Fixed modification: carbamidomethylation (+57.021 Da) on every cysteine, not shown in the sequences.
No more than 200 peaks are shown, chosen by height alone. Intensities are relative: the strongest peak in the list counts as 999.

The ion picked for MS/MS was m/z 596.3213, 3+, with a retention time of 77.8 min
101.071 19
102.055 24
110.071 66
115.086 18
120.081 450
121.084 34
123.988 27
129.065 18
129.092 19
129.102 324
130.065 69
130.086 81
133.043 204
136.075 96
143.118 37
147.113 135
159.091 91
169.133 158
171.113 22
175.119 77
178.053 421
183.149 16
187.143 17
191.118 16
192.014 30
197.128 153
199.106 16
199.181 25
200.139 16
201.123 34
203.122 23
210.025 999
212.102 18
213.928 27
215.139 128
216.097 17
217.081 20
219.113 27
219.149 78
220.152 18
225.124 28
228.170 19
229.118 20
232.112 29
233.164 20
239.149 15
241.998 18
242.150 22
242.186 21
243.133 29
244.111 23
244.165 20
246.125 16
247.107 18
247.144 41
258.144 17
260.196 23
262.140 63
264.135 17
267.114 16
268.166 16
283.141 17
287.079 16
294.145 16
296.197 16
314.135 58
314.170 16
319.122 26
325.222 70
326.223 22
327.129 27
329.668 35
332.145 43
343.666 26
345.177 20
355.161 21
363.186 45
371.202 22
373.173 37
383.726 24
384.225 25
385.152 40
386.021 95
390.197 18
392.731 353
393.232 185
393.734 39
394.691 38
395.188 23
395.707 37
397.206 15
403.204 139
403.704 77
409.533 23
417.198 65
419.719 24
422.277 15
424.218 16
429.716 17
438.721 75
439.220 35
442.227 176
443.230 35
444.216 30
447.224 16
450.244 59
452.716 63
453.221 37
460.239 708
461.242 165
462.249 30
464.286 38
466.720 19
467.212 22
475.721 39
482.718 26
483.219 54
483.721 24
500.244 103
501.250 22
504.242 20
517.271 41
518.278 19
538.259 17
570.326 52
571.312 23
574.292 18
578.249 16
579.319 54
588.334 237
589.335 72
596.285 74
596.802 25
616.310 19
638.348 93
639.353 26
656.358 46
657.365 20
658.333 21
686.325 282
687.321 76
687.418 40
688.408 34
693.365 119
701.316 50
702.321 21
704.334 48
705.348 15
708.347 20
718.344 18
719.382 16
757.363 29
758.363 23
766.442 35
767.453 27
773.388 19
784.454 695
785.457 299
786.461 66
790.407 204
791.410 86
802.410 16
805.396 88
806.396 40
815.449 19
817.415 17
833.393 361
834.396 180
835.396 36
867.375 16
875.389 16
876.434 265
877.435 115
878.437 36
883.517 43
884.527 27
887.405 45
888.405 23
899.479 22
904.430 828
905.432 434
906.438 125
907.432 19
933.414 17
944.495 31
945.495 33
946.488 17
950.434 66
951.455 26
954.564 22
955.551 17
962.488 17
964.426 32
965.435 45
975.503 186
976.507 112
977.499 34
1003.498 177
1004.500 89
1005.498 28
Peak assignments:
102.055 → E immonium
120.081 → b2-NH3++
129.102 → y1-H2O+
130.086 → y1-NH3+
143.118 → internal AV-CO
147.113 → y1+
159.091 → W immonium
169.133 → internal VP-CO
171.113 → internal AV
191.118 → internal FA-CO
197.128 → internal VP
199.106 → internal PT
217.081 → internal TD
219.113 → internal FA
228.170 → internal VK
239.149 → b2-NH3+
262.140 → y2+
268.166 → internal AVP
296.197 → internal VPV
314.135 → internal PTD
325.222 → internal PVK
326.223 → internal PVK isotope
343.666 → b5++
345.177 → y3-H2O+
363.186 → y3+
371.202 → b3+
383.726 → y7-H2O++
392.731 → y7++
393.232 → y7++ isotope
393.734 → y7++ 2nd isotope
417.198 → b6++
422.277 → internal PVKP
442.227 → y4-H2O+
443.230 → y4-H2O+ isotope
452.716 → b7++
453.221 → b7++ isotope
460.239 → y4+
461.242 → y4+ isotope
462.249 → y4+ 2nd isotope
483.219 → b4-NH3+
500.244 → b4+
501.250 → b4+ isotope
570.326 → y5-H2O+
571.312 → y5-NH3+
588.334 → y5+
589.335 → y5+ isotope
638.348 → internal PVKPTD
639.353 → internal PVKPTD isotope
658.333 → a5+
686.325 → b5+
766.442 → y7-H2O+
784.454 → y7+
785.457 → y7+ isotope
786.461 → y7+ 2nd isotope
805.396 → a6+
806.396 → a6+ isotope
833.393 → b6+
834.396 → b6+ isotope
835.396 → b6+ 2nd isotope
876.434 → a7+
877.435 → a7+ isotope
878.437 → a7+ 2nd isotope
883.517 → y8+
884.527 → y8+ isotope
887.405 → b7-NH3+
888.405 → b7-NH3+ isotope
904.430 → b7+
905.432 → b7+ isotope
906.438 → b7+ 2nd isotope
954.564 → y9+
975.503 → a8+
976.507 → a8+ isotope
1003.498 → b8+
1004.500 → b8+ isotope
1005.498 → b8+ 2nd isotope
Ranking:
#1 VRDEWFAVPVKPTDK, secure
Modifications: none; Formula: C83H127N21O23; Matched intensity: 61%; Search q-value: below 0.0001; Protein: Histidine ammonia-lyase (DPMN_004066, A0A9D4RT81); Order not fixed by the main ion series: V1-D3, P9-V10

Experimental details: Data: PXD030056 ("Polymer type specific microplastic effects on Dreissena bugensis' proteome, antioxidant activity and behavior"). Species sampled: Dreissena rostriformis bugensis. Digested with trypsin. The instrument used was Q Exactive HF-X.